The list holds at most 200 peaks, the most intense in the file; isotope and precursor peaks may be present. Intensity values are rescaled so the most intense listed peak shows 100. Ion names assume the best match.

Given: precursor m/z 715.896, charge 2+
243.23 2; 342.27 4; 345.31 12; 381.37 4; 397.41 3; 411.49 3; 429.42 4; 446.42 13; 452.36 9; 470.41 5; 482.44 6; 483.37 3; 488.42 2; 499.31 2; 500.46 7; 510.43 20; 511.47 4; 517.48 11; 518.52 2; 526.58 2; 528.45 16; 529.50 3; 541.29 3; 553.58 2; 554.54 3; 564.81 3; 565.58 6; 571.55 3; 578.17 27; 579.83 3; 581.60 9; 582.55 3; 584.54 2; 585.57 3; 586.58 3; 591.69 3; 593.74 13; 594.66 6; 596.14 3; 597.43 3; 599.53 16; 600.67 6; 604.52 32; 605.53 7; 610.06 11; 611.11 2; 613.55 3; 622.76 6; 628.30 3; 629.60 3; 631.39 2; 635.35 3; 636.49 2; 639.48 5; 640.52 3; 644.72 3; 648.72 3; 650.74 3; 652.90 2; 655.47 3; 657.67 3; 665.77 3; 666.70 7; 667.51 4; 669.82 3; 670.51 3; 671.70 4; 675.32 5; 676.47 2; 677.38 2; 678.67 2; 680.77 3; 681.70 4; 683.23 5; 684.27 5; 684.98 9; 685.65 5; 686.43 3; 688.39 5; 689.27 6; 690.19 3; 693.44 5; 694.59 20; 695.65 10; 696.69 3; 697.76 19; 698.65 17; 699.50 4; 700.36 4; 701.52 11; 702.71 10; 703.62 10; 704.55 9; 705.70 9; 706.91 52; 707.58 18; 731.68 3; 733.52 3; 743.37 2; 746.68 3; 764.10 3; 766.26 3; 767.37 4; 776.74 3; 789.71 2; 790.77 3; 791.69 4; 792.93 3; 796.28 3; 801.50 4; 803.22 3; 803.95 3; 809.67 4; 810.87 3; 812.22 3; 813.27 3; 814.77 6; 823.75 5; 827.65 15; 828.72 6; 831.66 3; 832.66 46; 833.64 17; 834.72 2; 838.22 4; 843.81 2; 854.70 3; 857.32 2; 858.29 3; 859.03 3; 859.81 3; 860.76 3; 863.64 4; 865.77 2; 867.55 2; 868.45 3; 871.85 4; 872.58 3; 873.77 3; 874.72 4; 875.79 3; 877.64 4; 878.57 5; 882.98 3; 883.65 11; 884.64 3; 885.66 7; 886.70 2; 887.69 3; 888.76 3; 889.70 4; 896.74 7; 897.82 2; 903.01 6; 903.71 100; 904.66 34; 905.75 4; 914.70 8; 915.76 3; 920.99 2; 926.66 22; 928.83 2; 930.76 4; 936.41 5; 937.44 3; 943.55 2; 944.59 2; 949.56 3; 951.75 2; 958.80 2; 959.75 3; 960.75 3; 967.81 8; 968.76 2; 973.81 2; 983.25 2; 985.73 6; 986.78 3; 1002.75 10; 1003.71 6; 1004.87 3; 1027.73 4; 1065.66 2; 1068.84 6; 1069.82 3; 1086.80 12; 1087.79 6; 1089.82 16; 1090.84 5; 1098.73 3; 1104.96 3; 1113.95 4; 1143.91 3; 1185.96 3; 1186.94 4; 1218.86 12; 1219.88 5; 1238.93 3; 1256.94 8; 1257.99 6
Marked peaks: 345.31 y3, 446.42 y4, 517.48 y5, 604.52 y6, 832.66 y8, 903.71 y9, 452.36 y9^2, 1002.75 y10, 1089.82 y11, 1218.86 y12, 610.06 y12^2, 528.45 b5, 599.53 b6, 827.65 b8, 914.70 b9, 1086.80 b11, 1256.94 b13, 701.52 y7-H2O, 885.66 y9-H2O, 510.43 b5-H2O, 581.60 b6-H2O, 694.59 b7-H2O, 809.67 b8-H2O, 571.55 a6, 706.91 parent-H2O^2, 511.47 b5-H2O+i, 518.52 y5+i, 529.50 b5+i, 582.55 b6-H2O+i, 600.67 b6+i, 605.53 y6+i, 695.65 b7-H2O+i, 828.72 b8+i, 833.64 y8+i, 904.66 y9+i, 915.76 b9+i, 1003.71 y10+i, 1087.79 b11+i, 1090.84 y11+i, 1219.88 y12+i, 1257.99 b13+i
Peptide matches:
1) VLESVALDSATGLR, very strong, 99%
Modified residues: none
Elemental formula: C61H107N17O22
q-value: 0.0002
Measured neutral mass: 1429.777 Da

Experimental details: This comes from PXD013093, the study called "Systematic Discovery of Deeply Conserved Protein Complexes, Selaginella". The material is from Selaginella moellendorffii. The sample: run type: fraction series; material: green tissue; extract: native protein extract, size exclusion chromatography; fraction: SEC fraction 23. The digestion used trypsin. The mass spectrometer was Orbitrap Fusion Lumos. The fragment scans are low resolution (about ±0.5 m/z).